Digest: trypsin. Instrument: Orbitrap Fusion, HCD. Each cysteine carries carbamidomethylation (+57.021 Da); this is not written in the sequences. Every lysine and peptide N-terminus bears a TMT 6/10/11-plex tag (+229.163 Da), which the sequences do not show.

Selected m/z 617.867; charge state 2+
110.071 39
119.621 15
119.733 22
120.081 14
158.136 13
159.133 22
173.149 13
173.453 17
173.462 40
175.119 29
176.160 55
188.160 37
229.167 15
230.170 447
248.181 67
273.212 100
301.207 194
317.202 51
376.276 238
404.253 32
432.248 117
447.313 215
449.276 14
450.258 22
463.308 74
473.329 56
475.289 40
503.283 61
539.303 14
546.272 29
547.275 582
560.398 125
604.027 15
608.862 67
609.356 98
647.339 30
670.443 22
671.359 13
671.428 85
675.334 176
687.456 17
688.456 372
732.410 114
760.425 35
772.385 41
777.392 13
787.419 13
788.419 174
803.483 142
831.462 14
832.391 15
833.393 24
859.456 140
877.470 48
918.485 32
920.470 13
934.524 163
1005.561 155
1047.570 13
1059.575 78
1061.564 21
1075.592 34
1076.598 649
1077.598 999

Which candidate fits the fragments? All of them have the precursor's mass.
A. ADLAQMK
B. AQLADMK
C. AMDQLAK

Selected: C, AMDQLAK.

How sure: secure
Assigned peaks: 547.28 b3+ | 230.17 tag ion | 688.46 y4+ | 376.28 y1+ | 447.31 y2+ | 301.21 b1+ | 675.33 b4+ | 788.42 b5+ | 934.52 y6+ | 803.48 y5+ | 859.46 b6+ | 560.40 y3+ | 432.25 b2+ | 273.21 a1+ | 609.36 p-NH3++ | 671.43 y4-NH3+ | 608.86 p-H2O++ | 760.43 a5+ | 404.25 a2+ | 647.34 a4+ | 670.44 y4-H2O+ | 831.46 a6+